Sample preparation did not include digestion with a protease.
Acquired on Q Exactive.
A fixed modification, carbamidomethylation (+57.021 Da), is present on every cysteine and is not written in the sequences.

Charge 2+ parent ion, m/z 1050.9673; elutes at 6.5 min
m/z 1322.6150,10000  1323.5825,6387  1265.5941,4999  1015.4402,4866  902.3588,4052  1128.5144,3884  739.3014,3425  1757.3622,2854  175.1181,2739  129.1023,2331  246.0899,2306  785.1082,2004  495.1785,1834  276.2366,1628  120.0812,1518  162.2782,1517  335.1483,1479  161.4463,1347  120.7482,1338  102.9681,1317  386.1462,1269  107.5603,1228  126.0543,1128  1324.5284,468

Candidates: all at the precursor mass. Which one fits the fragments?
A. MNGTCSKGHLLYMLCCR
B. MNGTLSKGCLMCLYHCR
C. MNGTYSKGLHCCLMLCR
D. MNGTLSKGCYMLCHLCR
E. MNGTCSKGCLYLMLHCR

MNGTCSKGHLLYMLCCR, option A. Counting the matched b and y ions gives 9 for A, 3 for B, 3 for C, 3 for D and 5 for E.

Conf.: firm
Fragment annotation: 175.12 y1, 335.15 y2, 495.18 y3, 739.30 y5, 902.36 y6, 1015.44 y7, 1265.59 y9, 1322.62 y10, 246.09 b2, 386.15 b4-H2O